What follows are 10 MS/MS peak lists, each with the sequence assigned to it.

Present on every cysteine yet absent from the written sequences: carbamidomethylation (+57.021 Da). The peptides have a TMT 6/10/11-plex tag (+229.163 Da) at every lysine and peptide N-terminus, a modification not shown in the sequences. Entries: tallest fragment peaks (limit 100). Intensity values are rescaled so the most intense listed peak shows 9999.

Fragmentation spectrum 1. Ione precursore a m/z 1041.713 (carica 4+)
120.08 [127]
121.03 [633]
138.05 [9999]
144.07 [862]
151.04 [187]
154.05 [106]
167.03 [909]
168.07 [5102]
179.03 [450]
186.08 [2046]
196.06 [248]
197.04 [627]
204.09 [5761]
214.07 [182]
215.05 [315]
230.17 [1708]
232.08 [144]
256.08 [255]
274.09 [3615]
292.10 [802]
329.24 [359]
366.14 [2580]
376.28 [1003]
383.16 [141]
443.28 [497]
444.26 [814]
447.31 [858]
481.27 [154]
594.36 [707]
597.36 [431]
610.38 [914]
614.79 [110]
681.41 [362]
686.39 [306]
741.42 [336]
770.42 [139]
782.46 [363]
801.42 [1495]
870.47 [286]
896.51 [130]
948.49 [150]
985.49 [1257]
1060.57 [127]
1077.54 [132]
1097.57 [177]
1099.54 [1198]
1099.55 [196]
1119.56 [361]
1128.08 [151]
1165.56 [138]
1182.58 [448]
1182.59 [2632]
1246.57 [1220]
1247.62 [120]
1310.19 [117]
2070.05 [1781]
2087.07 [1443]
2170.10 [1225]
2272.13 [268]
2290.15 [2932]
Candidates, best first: {"VDLEDFEN[Glycan:HexNAc4Hex6NeuAc1]NTAYAK isolated at M+1": 0.90}
PTMs: an N-glycan of composition HexNAc4Hex6NeuAc1 on N8; Formula: C166[13C]8H274N24[15N]2O89; From protein: Microfibril-associated glycoprotein 4 (MFAP4, P55083); Protein positions: 130-143
Annotation:
| m/z | ion |
|---|---|
| 376.28 | y1 +K |
| 447.31 | y2 +A |
| 610.38 | y3 +Y |
| 681.41 | y4 +A |
| 782.46 | y5 +T |
| 896.51 | y6 +N |
| 329.24 | b1 +V |
| 444.26 | b2 +D |
| 686.39 | b4 +LE |
| 801.42 | b5 +D |
| 948.49 | b6 +F |
| 138.05 | HexNAc fragment |
| 144.07 | HexNAc fragment |
| 168.07 | HexNAc-2H2O |
| 186.08 | HexNAc-H2O |
| 204.09 | HexNAc |
| 274.09 | NeuAc-H2O |
| 292.10 | NeuAc |
| 366.14 | HexHexNAc |
| 2087.07 | Y0 |
| 2290.15 | Y1 |
| 120.08 | imm(F) |
| 230.17 | tag ion |

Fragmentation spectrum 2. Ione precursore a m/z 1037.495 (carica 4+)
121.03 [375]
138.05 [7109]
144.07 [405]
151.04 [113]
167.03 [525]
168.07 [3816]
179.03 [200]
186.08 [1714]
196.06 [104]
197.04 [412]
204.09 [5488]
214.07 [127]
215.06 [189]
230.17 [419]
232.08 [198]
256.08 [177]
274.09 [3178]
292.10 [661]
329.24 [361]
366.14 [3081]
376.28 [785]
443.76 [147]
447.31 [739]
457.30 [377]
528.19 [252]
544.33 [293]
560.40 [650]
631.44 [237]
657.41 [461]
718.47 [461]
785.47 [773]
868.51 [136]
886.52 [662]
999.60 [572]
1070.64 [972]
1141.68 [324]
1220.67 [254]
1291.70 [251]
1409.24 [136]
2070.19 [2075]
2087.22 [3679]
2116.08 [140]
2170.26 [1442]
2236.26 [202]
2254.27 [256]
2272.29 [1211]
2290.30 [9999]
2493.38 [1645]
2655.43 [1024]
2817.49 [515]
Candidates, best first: {"VQSLQTLAANNSALAK with an N-glycan of about 2060 Da, composition not settled": 0.90}
Annotation:
| m/z | ion |
|---|---|
| 376.28 | y1 +K |
| 447.31 | y2 +A |
| 560.40 | y3 +L |
| 631.44 | y4 +A |
| 718.47 | y5 +S |
| 329.24 | b1 +V |
| 457.30 | b2 +Q |
| 544.33 | b3 +S |
| 657.41 | b4 +L |
| 785.47 | b5 +Q |
| 886.52 | b6 +T |
| 999.60 | b7 +L |
| 1070.64 | b8 +A |
| 1141.68 | b9 +A |
| 868.51 | b6-H2O |
| 138.05 | HexNAc fragment |
| 144.07 | HexNAc fragment |
| 168.07 | HexNAc-2H2O |
| 186.08 | HexNAc-H2O |
| 204.09 | HexNAc |
| 274.09 | NeuAc-H2O |
| 292.10 | NeuAc |
| 366.14 | HexHexNAc |
| 528.19 | Hex2HexNAc |
| 1409.24 | Y4^2+ |
| 2087.22 | Y0 |
| 2290.30 | Y1 |
| 2493.38 | Y2 |
| 2655.43 | Y3 |
| 2817.49 | Y4 |
| 230.17 | tag ion |

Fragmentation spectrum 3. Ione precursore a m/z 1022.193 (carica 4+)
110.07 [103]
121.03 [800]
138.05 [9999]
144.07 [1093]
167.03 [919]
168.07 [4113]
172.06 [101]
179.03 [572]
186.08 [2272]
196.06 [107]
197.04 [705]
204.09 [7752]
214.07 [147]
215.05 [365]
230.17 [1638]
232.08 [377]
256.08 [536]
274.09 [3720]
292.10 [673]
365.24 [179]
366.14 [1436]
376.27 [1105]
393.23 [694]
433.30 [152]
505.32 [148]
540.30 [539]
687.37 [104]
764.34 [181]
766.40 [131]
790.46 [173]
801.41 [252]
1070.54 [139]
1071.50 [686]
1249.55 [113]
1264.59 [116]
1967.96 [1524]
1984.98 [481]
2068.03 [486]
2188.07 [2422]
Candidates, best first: {"YFFNLSSMTCEK with an N-glycan of about 2101 Da, composition not settled": 0.90}
Annotation:
| m/z | ion |
|---|---|
| 376.27 | y1 +K |
| 505.32 | y2 +E |
| 766.40 | y4 +TC |
| 1071.50 | y7 +SSM |
| 393.23 | b1 +Y |
| 540.30 | b2 +F |
| 687.37 | b3 +F |
| 801.41 | b4 +N |
| 1070.54 | b7-H2O |
| 365.24 | a1 |
| 138.05 | HexNAc fragment |
| 144.07 | HexNAc fragment |
| 168.07 | HexNAc-2H2O |
| 186.08 | HexNAc-H2O |
| 204.09 | HexNAc |
| 274.09 | NeuAc-H2O |
| 292.10 | NeuAc |
| 366.14 | HexHexNAc |
| 1984.98 | Y0 |
| 2188.07 | Y1 |
| 230.17 | tag ion |

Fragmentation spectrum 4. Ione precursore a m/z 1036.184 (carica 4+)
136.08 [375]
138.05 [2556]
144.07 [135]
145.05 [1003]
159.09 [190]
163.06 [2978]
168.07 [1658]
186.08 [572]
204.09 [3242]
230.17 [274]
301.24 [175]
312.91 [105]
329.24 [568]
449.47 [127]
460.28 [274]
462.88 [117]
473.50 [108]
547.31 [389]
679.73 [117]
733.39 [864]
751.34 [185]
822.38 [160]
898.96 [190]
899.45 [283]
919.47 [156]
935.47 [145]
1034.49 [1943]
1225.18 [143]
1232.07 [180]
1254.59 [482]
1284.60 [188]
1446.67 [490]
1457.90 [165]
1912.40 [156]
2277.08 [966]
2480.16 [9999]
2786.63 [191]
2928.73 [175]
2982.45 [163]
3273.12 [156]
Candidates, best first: {"VMSWWDYGYQIAGMAN[Glycan:HexNAc2Hex9]R": 0.90}
PTMs: an N-glycan of composition HexNAc2Hex9 on N16; Formula: C171[13C]4H266N27[15N]O82S2; From protein: Dolichyl-diphosphooligosaccharide--protein glycosyltransferase subunit STT3B (STT3B, Q8TCJ2); Protein positions: 601-617
Annotation:
| m/z | ion |
|---|---|
| 329.24 | b1 +V |
| 460.28 | b2 +M |
| 547.31 | b3 +S |
| 733.39 | b4 +W |
| 919.47 | b5 +W |
| 1034.49 | b6 +D |
| 1254.59 | b8 +YG |
| 301.24 | a1 |
| 138.05 | HexNAc fragment |
| 144.07 | HexNAc fragment |
| 168.07 | HexNAc-2H2O |
| 186.08 | HexNAc-H2O |
| 204.09 | HexNAc |
| 2277.08 | Y0 |
| 2480.16 | Y1 |
| 136.08 | imm(Y) |
| 159.09 | imm(W) |
| 230.17 | tag ion |

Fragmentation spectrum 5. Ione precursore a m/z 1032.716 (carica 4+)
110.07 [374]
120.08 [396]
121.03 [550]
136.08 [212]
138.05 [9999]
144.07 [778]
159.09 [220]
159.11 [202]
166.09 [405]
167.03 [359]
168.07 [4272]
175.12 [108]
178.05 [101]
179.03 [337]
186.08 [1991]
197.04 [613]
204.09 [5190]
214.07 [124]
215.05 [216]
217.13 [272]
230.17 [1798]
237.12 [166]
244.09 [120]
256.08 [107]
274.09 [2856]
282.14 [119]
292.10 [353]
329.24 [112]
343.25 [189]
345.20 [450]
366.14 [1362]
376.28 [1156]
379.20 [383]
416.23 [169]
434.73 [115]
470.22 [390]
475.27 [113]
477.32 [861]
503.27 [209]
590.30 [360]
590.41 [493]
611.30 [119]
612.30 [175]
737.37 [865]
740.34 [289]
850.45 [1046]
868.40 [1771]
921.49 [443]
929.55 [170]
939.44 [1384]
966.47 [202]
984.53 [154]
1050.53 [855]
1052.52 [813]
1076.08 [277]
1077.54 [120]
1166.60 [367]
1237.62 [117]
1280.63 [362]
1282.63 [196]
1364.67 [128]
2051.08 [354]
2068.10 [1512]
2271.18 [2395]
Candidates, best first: {"DASSFLAEWQNITK plus an N-glycan near 2060 Da; its composition is open": 0.90}
Annotation:
| m/z | ion |
|---|---|
| 376.28 | y1 +K |
| 477.32 | y2 +T |
| 590.41 | y3 +I |
| 345.20 | b1 +D |
| 416.23 | b2 +A |
| 503.27 | b3 +S |
| 590.30 | b4 +S |
| 737.37 | b5 +F |
| 850.45 | b6 +L |
| 921.49 | b7 +A |
| 1050.53 | b8 +E |
| 1364.67 | b10 +WQ |
| 475.27 | a3 |
| 138.05 | HexNAc fragment |
| 144.07 | HexNAc fragment |
| 168.07 | HexNAc-2H2O |
| 186.08 | HexNAc-H2O |
| 204.09 | HexNAc |
| 274.09 | NeuAc-H2O |
| 292.10 | NeuAc |
| 366.14 | HexHexNAc |
| 2068.10 | Y0 |
| 2271.18 | Y1 |
| 120.08 | imm(F) |
| 159.09 | imm(W) |
| 230.17 | tag ion |

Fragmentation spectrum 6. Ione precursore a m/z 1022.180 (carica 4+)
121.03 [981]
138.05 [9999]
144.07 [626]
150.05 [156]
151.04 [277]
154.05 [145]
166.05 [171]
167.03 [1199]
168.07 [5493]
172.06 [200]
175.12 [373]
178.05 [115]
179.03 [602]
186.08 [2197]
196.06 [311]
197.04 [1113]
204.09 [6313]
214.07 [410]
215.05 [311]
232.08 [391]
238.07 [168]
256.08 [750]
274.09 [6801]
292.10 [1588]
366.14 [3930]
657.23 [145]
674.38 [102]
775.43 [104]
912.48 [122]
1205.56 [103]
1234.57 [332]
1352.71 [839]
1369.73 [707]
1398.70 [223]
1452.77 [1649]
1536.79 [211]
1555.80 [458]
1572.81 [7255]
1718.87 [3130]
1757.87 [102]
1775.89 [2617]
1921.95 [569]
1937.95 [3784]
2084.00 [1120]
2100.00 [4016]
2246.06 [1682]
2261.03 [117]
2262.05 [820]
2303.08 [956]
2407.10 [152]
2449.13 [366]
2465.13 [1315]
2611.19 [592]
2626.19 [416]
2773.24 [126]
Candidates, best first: {"NN[Glycan:HexNAc5Hex6Fuc1NeuAc2]HTASILDR": 0.90}
PTMs: an N-glycan of composition HexNAc5Hex6Fuc1NeuAc2 on N2; Formula: C158[13C]4H266N25[15N]O94; From protein: CD63 antigen (CD63, P08962); Protein positions: 129-138
Annotation:
| m/z | ion |
|---|---|
| 175.12 | y1 +R |
| 674.38 | y6 |
| 775.43 | y7 +T |
| 912.48 | y8 +H |
| 138.05 | HexNAc fragment |
| 144.07 | HexNAc fragment |
| 168.07 | HexNAc-2H2O |
| 186.08 | HexNAc-H2O |
| 204.09 | HexNAc |
| 274.09 | NeuAc-H2O |
| 292.10 | NeuAc |
| 366.14 | HexHexNAc |
| 657.23 | HexHexNAcNeuAc |
| 1369.73 | Y0 |
| 1572.81 | Y1 |
| 1718.87 | Y1+Fuc |
| 1775.89 | Y2 |
| 1921.95 | Y2+Fuc |
| 1937.95 | Y3 |
| 2100.00 | Y4 |
| 2262.05 | Y5 |

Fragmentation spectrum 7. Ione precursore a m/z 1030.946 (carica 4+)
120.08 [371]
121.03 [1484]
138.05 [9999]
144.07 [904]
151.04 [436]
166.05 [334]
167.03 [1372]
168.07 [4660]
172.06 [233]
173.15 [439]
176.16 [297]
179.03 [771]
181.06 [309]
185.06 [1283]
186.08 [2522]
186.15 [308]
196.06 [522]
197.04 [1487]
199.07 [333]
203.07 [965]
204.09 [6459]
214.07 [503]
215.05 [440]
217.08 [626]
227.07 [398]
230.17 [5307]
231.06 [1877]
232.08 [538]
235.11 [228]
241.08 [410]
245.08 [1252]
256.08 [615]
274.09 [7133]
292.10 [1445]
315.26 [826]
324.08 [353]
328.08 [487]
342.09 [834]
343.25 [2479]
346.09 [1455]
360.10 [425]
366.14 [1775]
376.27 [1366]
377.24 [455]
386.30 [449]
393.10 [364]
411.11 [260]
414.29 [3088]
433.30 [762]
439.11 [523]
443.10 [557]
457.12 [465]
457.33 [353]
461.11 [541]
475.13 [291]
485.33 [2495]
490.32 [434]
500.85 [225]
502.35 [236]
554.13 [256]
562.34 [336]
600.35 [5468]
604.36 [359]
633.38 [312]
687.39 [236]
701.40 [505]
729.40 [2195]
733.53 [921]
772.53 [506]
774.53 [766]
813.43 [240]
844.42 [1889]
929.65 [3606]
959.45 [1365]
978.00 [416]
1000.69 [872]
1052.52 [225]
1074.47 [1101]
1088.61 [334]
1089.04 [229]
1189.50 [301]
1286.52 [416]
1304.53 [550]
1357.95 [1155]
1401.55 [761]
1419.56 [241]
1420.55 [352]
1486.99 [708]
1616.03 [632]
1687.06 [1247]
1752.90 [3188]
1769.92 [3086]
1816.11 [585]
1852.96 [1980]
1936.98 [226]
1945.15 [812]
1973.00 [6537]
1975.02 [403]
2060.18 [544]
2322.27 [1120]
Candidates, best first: {"FLNNGTCTAEGK plus an N-glycan near 2351 Da; its composition is open": 0.90}
Annotation:
| m/z | ion |
|---|---|
| 376.27 | y1 +K |
| 433.30 | y2 +G |
| 562.34 | y3 +E |
| 633.38 | y4 +A |
| 1052.52 | y8 |
| 377.24 | b1 +F |
| 490.32 | b2 +L |
| 604.36 | b3 +N |
| 138.05 | HexNAc fragment |
| 144.07 | HexNAc fragment |
| 168.07 | HexNAc-2H2O |
| 186.08 | HexNAc-H2O |
| 204.09 | HexNAc |
| 274.09 | NeuAc-H2O |
| 292.10 | NeuAc |
| 366.14 | HexHexNAc |
| 1769.92 | Y0 |
| 1973.00 | Y1 |
| 120.08 | imm(F) |
| 230.17 | tag ion |

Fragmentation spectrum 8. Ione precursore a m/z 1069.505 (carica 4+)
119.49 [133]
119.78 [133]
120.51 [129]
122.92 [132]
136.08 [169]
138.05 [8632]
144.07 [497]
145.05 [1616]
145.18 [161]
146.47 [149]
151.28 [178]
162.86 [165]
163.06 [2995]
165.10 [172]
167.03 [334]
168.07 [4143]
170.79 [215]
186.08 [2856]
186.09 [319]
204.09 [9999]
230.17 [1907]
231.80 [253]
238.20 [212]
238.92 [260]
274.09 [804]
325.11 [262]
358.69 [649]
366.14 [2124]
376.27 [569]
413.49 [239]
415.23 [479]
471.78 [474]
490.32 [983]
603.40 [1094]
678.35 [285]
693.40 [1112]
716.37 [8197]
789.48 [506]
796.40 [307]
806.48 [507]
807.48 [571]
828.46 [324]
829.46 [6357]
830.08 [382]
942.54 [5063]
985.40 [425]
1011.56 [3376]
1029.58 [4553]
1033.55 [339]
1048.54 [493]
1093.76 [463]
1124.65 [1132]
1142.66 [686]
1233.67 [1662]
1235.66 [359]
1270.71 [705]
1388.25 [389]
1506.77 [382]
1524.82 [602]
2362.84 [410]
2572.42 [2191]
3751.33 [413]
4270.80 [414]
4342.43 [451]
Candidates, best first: {"GVTNDLLSIQGNTGPSWIN[Glycan:HexNAc2Hex8]K": 0.90}
PTMs: an N-glycan of composition HexNAc2Hex8 on N19; Formula: C172[13C]8H294N30[15N]2O85; From protein: Protein O-glucosyltransferase 3 (POGLUT3, Q7Z4H8); Protein positions: 288-307
Annotation:
| m/z | ion |
|---|---|
| 376.27 | y1 +K |
| 490.32 | y2 +N |
| 603.40 | y3 +I |
| 789.48 | y4 +W |
| 716.37 | b5 |
| 829.46 | b6 +L |
| 942.54 | b7 +L |
| 1029.58 | b8 +S |
| 1142.66 | b9 +I |
| 1270.71 | b10 +Q |
| 1011.56 | b8-H2O |
| 1124.65 | b9-H2O |
| 1524.82 | b13-H2O |
| 138.05 | HexNAc fragment |
| 144.07 | HexNAc fragment |
| 168.07 | HexNAc-2H2O |
| 186.08 | HexNAc-H2O |
| 204.09 | HexNAc |
| 366.14 | HexHexNAc |
| 1388.25 | Y1^2+ |
| 2572.42 | Y0 |
| 186.09 | int(QG) |
| 230.17 | tag ion |

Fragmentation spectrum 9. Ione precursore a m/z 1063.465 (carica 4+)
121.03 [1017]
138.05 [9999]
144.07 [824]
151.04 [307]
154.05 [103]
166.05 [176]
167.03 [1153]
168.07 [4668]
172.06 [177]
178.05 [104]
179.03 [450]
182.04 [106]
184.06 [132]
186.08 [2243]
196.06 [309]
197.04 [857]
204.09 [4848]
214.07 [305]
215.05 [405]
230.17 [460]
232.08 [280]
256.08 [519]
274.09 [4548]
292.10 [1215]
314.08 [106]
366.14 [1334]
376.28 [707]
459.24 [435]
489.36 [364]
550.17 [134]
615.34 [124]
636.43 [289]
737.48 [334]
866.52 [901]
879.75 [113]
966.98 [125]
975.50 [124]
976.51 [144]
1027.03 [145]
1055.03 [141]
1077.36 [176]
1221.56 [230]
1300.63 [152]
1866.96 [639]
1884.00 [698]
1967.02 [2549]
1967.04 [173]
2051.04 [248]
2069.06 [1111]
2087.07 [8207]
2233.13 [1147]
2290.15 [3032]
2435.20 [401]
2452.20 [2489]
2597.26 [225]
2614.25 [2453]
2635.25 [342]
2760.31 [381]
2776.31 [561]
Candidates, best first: {"NDRNSSDETFLK, glycosylated (about 2367 Da of glycan, composition uncertain)": 0.90}
Annotation:
| m/z | ion |
|---|---|
| 376.28 | y1 +K |
| 489.36 | y2 +L |
| 636.43 | y3 +F |
| 737.48 | y4 +T |
| 866.52 | y5 +E |
| 459.24 | b2 +ND |
| 615.34 | b3 +R |
| 138.05 | HexNAc fragment |
| 144.07 | HexNAc fragment |
| 168.07 | HexNAc-2H2O |
| 186.08 | HexNAc-H2O |
| 204.09 | HexNAc |
| 274.09 | NeuAc-H2O |
| 292.10 | NeuAc |
| 366.14 | HexHexNAc |
| 1884.00 | Y0 |
| 2087.07 | Y1 |
| 2290.15 | Y2 |
| 2452.20 | Y3 |
| 2614.25 | Y4 |
| 2776.31 | Y5 |
| 230.17 | tag ion |

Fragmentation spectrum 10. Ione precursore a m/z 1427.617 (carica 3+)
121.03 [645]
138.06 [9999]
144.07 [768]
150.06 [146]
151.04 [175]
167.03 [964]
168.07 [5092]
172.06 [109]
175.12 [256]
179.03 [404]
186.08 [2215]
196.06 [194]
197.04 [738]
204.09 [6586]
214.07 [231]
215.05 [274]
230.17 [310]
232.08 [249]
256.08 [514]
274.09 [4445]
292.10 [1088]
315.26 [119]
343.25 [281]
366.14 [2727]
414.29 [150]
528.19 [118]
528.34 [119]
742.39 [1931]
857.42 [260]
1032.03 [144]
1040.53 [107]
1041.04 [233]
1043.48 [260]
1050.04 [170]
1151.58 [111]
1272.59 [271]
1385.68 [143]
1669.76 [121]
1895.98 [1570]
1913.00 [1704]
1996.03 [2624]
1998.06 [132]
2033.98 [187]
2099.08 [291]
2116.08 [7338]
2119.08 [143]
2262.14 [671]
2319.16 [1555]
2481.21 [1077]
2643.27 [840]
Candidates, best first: {"LANLTQGEDQYYLR carrying about 2368 Da of N-glycan of unsettled composition": 0.90}
Annotation:
| m/z | ion |
|---|---|
| 175.12 | y1 +R |
| 742.39 | y5 |
| 857.42 | y6 +D |
| 1043.48 | y8 +GE |
| 1272.59 | y10 +TQ |
| 1385.68 | y11 +L |
| 343.25 | b1 +L |
| 414.29 | b2 +A |
| 528.34 | b3 +N |
| 315.26 | a1 |
| 138.06 | HexNAc fragment |
| 144.07 | HexNAc fragment |
| 168.07 | HexNAc-2H2O |
| 186.08 | HexNAc-H2O |
| 204.09 | HexNAc |
| 274.09 | NeuAc-H2O |
| 292.10 | NeuAc |
| 366.14 | HexHexNAc |
| 528.19 | Hex2HexNAc |
| 1913.00 | Y0 |
| 2116.08 | Y1 |
| 2262.14 | Y1+Fuc |
| 2319.16 | Y2 |
| 2481.21 | Y3 |
| 2643.27 | Y4 |
| 230.17 | tag ion |

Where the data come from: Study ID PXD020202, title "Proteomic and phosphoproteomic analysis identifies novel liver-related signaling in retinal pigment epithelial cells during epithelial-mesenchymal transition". Organism of origin: Homo sapiens. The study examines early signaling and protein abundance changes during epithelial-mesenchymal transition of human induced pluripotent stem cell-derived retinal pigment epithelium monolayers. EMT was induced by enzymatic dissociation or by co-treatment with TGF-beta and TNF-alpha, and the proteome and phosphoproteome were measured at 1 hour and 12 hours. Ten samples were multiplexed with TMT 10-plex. Proteolysis was carried out with trypsin. What were the spectra measured on? Q Exactive. Where isotope peaks gave a fragment's charge, it was converted to its singly charged m/z.